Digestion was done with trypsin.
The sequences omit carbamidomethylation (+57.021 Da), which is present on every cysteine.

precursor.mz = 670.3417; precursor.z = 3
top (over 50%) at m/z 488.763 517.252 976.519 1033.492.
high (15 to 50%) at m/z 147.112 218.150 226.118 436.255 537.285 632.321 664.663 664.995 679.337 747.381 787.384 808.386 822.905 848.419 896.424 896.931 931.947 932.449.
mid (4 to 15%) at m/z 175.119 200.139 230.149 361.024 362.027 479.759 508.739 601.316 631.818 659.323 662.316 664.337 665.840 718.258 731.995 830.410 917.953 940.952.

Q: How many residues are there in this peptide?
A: 18 residues.

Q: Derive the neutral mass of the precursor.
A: Multiplying (m/z − 1.00728) by 3 gives a neutral mass of 2008.003 Da.

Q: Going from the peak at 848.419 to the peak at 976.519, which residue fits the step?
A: Subtraction gives 128.100, which matches the residue mass of lysine (K) (128.095).

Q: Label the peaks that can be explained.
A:
147.112 → y1
200.139 → y2-H2O
218.150 → y2
226.118 → PQ internal
230.149 → TK internal
436.255 → y4
479.759 → b8-H2O 2+
488.763 → b8 2+
508.739 → y10-NH3 2+
517.252 → y10 2+
537.285 → b9 2+
601.316 → b10 2+
631.818 → y12 2+
662.316 → y7-NH3
664.337 → precursor-H2O 3+
664.663 → precursor-NH3 3+
664.995 → precursor-NH3 3+ 13C
665.840 → b11 2+
679.337 → y7
747.381 → b6
787.384 → b14 2+
808.386 → y8
822.905 → b15 2+
830.410 → b7-H2O
848.419 → b7
896.424 → b16 2+
896.931 → b16 2+ 13C
931.947 → b17 2+
932.449 → b17 2+ 13C
976.519 → b8
1033.492 → y10

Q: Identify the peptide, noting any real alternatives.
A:
#1 FRGKEETKPQEAGDAFAK 0.99

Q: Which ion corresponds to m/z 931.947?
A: The annotation at m/z 931.947 is b17 2+, which stands for the first 17 residues (FRGKEETKPQEAGDAFA), charge 2+.